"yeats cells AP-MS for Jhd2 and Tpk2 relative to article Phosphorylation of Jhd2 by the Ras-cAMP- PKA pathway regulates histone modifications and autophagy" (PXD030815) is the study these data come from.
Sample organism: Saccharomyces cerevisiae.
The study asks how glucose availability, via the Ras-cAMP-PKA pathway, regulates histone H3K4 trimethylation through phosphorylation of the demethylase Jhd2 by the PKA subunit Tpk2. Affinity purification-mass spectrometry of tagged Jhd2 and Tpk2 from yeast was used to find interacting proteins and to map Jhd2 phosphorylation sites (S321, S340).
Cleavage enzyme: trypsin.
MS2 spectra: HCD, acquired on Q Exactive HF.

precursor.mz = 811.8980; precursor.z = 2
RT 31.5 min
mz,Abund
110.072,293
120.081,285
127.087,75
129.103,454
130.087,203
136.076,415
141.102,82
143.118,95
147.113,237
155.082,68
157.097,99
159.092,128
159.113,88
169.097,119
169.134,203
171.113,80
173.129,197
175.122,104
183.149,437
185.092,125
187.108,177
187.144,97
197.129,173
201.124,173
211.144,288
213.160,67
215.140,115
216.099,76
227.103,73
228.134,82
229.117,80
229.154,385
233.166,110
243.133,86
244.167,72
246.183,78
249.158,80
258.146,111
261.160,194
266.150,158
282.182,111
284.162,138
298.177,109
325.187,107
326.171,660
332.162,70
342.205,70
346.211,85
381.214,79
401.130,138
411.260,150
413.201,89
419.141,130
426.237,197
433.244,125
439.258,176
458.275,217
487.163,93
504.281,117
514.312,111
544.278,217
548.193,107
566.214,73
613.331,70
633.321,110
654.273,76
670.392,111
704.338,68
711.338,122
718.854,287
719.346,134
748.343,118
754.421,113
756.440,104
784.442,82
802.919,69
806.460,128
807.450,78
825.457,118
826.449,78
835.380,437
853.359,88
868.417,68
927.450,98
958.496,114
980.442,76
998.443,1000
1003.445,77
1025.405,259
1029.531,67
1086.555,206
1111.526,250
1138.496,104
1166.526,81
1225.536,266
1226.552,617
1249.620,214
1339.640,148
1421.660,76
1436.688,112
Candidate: VSPLDIYSDEASAQK (0.99)
PTMs: none
Elemental formula: C70H111N17O27
Precursor mass error: -1.3 ppm
Matched intensity: 42%
Backbone bonds with an ion: 12 of 14
Source protein: Small ribosomal subunit protein uS5 (RPS2, P25443)
Position in protein: 237-251
Organism: Saccharomyces cerevisiae
Measured neutral mass: 1621.781 Da
Explained peaks:
- 129.10: y1-H2O
- 130.09: y1-NH3
- 136.08: Y immonium
- 147.11: y1
- 159.11: a2
- 169.10: b2-H2O
- 187.11: b2
- 258.15: y2-NH3
- 266.15: b3-H2O
- 284.16: b3
- 298.18: internal SPL
- 326.17: internal PLD
- 342.21: internal LDI
- 346.21: y3
- 413.20: internal SPLD
- 433.24: y4
- 439.26: internal PLDI
- 504.28: y5
- 633.32: y6
- 718.85: y13++
- 748.34: y7
- 835.38: y8
- 980.44: y9-H2O
- 998.44: y9
- 1111.53: y10
- 1226.55: y11
- 1339.64: y12
- 1436.69: y13